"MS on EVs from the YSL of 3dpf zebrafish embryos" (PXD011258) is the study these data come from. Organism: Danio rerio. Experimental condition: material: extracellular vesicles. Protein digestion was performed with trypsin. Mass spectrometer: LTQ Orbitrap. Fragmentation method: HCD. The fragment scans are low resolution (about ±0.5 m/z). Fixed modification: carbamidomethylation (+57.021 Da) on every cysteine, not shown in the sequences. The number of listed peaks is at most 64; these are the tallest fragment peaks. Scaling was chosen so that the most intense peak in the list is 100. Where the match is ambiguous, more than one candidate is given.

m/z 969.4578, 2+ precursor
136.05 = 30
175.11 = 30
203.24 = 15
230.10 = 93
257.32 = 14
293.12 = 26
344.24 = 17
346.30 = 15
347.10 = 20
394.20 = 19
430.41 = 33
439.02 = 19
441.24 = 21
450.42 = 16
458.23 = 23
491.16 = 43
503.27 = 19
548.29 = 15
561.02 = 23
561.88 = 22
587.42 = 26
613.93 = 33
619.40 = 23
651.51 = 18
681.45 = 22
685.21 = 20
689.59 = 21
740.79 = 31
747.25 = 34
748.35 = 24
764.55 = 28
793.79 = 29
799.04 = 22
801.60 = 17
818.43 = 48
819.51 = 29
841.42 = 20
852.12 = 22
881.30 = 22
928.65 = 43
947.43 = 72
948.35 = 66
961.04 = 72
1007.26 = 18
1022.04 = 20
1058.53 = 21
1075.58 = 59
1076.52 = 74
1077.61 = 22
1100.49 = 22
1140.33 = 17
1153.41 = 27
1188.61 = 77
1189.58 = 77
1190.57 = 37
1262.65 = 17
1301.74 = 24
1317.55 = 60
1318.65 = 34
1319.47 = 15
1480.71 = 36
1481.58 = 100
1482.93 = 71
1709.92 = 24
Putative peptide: TQN[Deamidated]IYELQEAGAQGVCR - uncertain
Measured neutral mass: 1936.901 Da
Fragment matches:
136.05 = 30 <imm(Y)>
175.11 = 30 <y1>
203.24 = 15 <?>
230.10 = 93 <b2>
257.32 = 14 <?>
293.12 = 26 <?>
344.24 = 17 <?>
346.30 = 15 <?>
347.10 = 20 <?>
394.20 = 19 <?>
430.41 = 33 <?>
439.02 = 19 <?>
441.24 = 21 <b4-NH3>
450.42 = 16 <?>
458.23 = 23 <b4>
491.16 = 43 <y4>
503.27 = 19 <?>
548.29 = 15 <?>
561.02 = 23 <?>
561.88 = 22 <?>
587.42 = 26 <?>
613.93 = 33 <?>
619.40 = 23 <y5>
651.51 = 18 <?>
681.45 = 22 <?>
685.21 = 20 <?>
689.59 = 21 <?>
740.79 = 31 <y13++>
747.25 = 34 <y7>
748.35 = 24 <?>
764.55 = 28 <?>
793.79 = 29 <?>
799.04 = 22 <?>
801.60 = 17 <?>
818.43 = 48 <y8>
819.51 = 29 <y8 13C>
841.42 = 20 <?>
852.12 = 22 <?>
881.30 = 22 <?>
928.65 = 43 <?>
947.43 = 72 <y9>
948.35 = 66 <?>
961.04 = 72 <?>
1007.26 = 18 <?>
1022.04 = 20 <?>
1058.53 = 21 <y10-NH3>
1075.58 = 59 <y10>
1076.52 = 74 <?>
1077.61 = 22 <?>
1100.49 = 22 <?>
1140.33 = 17 <?>
1153.41 = 27 <?>
1188.61 = 77 <y11>
1189.58 = 77 <?>
1190.57 = 37 <?>
1262.65 = 17 <?>
1301.74 = 24 <?>
1317.55 = 60 <y12>
1318.65 = 34 <y12 13C>
1319.47 = 15 <?>
1480.71 = 36 <y13>
1481.58 = 100 <?>
1482.93 = 71 <?>
1709.92 = 24 <?>